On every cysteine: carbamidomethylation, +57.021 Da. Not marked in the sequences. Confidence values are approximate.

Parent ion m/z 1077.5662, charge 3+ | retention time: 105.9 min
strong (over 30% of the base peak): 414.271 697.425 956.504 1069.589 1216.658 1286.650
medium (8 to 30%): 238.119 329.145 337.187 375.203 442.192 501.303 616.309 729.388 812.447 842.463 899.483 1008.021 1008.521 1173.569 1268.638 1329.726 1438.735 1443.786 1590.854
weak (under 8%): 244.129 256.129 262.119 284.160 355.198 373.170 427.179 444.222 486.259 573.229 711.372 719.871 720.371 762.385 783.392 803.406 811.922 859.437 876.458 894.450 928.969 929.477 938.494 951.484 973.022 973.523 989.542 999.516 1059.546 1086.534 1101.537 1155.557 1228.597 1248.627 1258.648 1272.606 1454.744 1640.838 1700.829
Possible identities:
1) DKEIGSVIDESLPASVFNLFLGSDPVSPVAK (99%)
Mods: none
Chemical formula: C146H232N34O48
Calculated monoisotopic mass: 3229.6758 Da
Cleavages seen: 19 of 30
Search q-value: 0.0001
Order taken from the database: D1-K2, G5-I8, D9-E10, P13-A14, S15-V16, P25-V26, P28-K31
Ion assignments: 414.271 y4; 501.303 y5; 697.425 y7; 812.447 y8; 899.483 y9; 956.504 y10; 1069.589 y11; 1216.658 y12; 1443.786 y14; 1590.854 y15; 973.022 y19 2+; 244.129 b2; 373.170 b3; 486.259 b4; 842.463 b8; 1086.534 b10; 1173.569 b11; 1286.650 b12; 1454.744 b14; 1640.838 b16; 894.450 b17 2+; 951.484 b18 2+; 1008.021 b19 2+; 938.494 y10-H2O; 711.372 b7-H2O; 1155.557 b11-H2O; 1268.638 b12-H2O; 762.385 b15-H2O 2+; 811.922 b16-H2O 2+; 999.516 b19-NH3 2+; 1258.648 a12; 238.119 internal PAS-H2O; 256.129 internal PAS; 262.119 internal FN; 284.160 internal PVS; 355.198 internal PASV; 375.203 internal FNL; 616.309 internal PASVFN; 973.523 y19 2+ isotope; 1008.521 b19 2+ isotope

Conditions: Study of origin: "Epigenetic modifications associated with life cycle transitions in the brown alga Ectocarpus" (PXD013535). Sample organism: Ectocarpus siliculosus. Proteins were digested with trypsin. Acquired on Q Exactive HF-X with HCD.